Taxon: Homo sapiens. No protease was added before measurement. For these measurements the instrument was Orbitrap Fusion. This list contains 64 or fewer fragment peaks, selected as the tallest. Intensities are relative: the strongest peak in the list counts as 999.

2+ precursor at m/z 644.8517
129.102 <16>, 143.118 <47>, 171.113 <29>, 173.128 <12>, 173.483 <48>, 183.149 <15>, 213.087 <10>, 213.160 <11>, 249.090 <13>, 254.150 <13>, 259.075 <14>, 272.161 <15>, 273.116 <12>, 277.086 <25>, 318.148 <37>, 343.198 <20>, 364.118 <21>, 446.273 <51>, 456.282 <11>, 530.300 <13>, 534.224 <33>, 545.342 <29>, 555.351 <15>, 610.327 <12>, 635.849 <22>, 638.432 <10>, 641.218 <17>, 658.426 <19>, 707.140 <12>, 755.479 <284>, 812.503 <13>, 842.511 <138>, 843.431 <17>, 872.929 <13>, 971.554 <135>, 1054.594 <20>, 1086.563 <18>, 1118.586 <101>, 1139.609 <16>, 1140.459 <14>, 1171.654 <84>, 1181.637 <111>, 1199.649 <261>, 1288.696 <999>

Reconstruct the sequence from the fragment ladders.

The precursor ion at m/z 644.8517 carries charge 2+, so its neutral mass is 1287.689 Da.

From a start of water plus a proton (19.018), the y ions read from the C-terminal end:
y? 446.273: +427.255 = a stretch that the mass alone does not identify
y? 545.342: +99.069 = V
y? 658.426: +113.084 = L/I
y? 755.479: +97.053 = P
y? 842.511: +87.032 = S
y? 971.554: +129.043 = E
y? 1118.586: +147.032 = M(+15.99)
Difference between MH+ and the last y ion: 170.11 = a gap that could be A + V, or G + L/I

The b ions, taken from the N-terminus, build up from a proton (1.007):
b2 171.113: +170.106 = a gap that could be A + V, or G + L/I
b3 318.148: +147.035 = M(+15.99)
b5 534.224: +216.076 = a gap that could be C + L/I, or D + T, or E + S
b? 843.431: +309.207 = a stretch that the mass alone does not identify
b? 1086.563: +243.132 = a gap that could be D + K, or R + S
b? 1199.649: +113.086 = L/I
Delta (MH+ - H2O - last b): 71.04 = A

These singly charged ions give only part of the sequence: <170.106>M[+15.9949]ESPLV<243.132>LA. Mass does not tell L from I, so L stands for either.

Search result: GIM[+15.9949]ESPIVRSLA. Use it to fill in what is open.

Gap 170.106 -> GI (170.106)
Gap 243.132 -> RS (243.133)
Calculated mass 1287.686 Da; observed 1287.689 Da.

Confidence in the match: 0.99
Ion assignments: parent = 1288.70, y7 = 755.48, b11 = 1199.65, y8 = 842.51, y9 = 971.55, b11-H2O = 1181.64, y10 = 1118.59, a11 = 1171.65, y4 = 446.27, a2 = 143.12, b3 = 318.15, b5 = 534.22, b2 = 171.11, y5 = 545.34, int(M[+15.9949]E) = 277.09, parent-H2O^2+ = 635.85, int(M[+15.9949]ES) = 364.12, y10-CH4SO = 1054.59, y6 = 658.43, b10 = 1086.56, b8 = 843.43, y3-H2O = 272.16, int(M[+15.9949]E-H2O) = 259.08, int(M[+15.9949]E-CO) = 249.09, b3-CH4SO = 254.15, int(IV) = 213.16